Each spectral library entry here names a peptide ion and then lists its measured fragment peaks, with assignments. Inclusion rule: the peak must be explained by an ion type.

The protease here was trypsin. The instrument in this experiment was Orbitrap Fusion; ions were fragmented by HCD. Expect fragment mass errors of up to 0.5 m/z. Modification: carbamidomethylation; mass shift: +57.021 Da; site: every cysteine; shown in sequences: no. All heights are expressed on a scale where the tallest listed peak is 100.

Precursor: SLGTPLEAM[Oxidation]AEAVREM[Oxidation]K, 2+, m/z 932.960
```
[173.15,60] (a2)
[201.24,68] (b2)
[258.20,70] (b3)
[551.48,40] (b6-18)
[579.30,30] (y4)
[678.29,19] (y5)
[749.39,36] (y6)
[750.36,18] (y6 13C)
[754.05,100] (y13^2+)
[833.17,20] (y15^2+)
[878.59,30] (y7)
[924.15,27] (prec-18^2+)
[949.59,59] (y8)
[950.64,17] (y8 13C)
[1096.60,25] (y9)
[1167.50,40] (y10)
[1168.56,32] (y10 13C)
[1296.66,18] (y11)
[1442.81,87] (b14)
[1443.85,35] (b14 13C)
[1506.88,46] (y13)
[1507.82,21] (y13 13C)
```
Posterior probability: 99%

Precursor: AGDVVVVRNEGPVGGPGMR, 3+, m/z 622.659
```
[129.19,13] (b2)
[175.11,12] (y1)
[226.14,6] (b3-18)
[244.14,55] (b3)
[315.20,19] (a4)
[343.27,20] (b4)
[442.29,8] (b5)
[460.38,6] (y4)
[517.29,7] (y5)
[574.38,25] (y6)
[575.28,8] (y6 13C)
[614.04,21] (y12^2+)
[663.58,35] (y13^2+)
[673.43,5] (y7)
[713.17,100] (y14^2+)
[753.69,8] (y15-18^2+)
[762.71,92] (y15^2+)
[770.47,12] (y8)
[812.19,20] (y16^2+)
[827.48,20] (y9)
[828.48,7] (y9 13C)
[869.66,16] (y17^2+)
[956.54,6] (y10)
[1070.54,9] (y11)
[1071.55,7] (y11 13C)
[1096.74,7] (b11)
```
Posterior probability: 99%

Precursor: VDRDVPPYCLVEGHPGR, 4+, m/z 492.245
```
[136.11,22] (imm. Y)
[175.25,32] (y1)
[187.11,51] (a2)
[215.21,18] (b2)
[312.22,19] (y3-17)
[329.20,67] (y3)
[341.65,55] (b6^2+)
[376.39,16] (y7^2+)
[390.33,13] (b7^2+)
[486.26,100] (b4)
[487.30,23] (b4 13C)
[506.29,17] (y5-17)
[523.30,57] (y5)
[585.39,99] (b5)
[586.36,24] (b5 13C)
[652.31,69] (y6)
[653.28,26] (y6 13C)
[751.47,46] (y7)
[847.52,14] (y8-17)
[864.44,26] (y8)
[1024.59,22] (y9)
```
Posterior probability: 99%

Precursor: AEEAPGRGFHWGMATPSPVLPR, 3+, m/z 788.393
```
[159.13,47] (imm. W)
[173.20,22] (a2)
[201.19,43] (b2)
[255.25,19] (y2-17)
[272.16,17] (y2)
[330.19,18] (b3)
[383.23,12] (b4-18 or y7^2+)
[401.29,12] (b4)
[484.44,19] (y4)
[526.88,31] (b10^2+)
[555.12,11] (b6 or y11-17^2+)
[581.37,31] (y5)
[648.49,54] (b12^2+)
[749.42,16] (b14^2+)
[765.46,100] (y7)
[766.50,56] (y7 13C)
[866.56,44] (y8)
[867.56,15] (y8 13C)
[887.50,15] (a9)
[915.43,17] (b9)
[937.60,34] (y9)
[938.77,12] (y9 13C)
[982.29,66] (y18^2+)
[1008.74,11] (y19-18^2+)
[1017.69,34] (y19^2+)
[1052.58,68] (b10)
[1053.61,24] (b10 13C)
[1068.73,22] (y10)
[1069.62,16] (y10 13C)
[1125.55,62] (y11)
[1126.61,27] (y11 13C)
[1311.73,14] (y12)
[1312.89,11] (y12 13C)
```
Posterior probability: 99%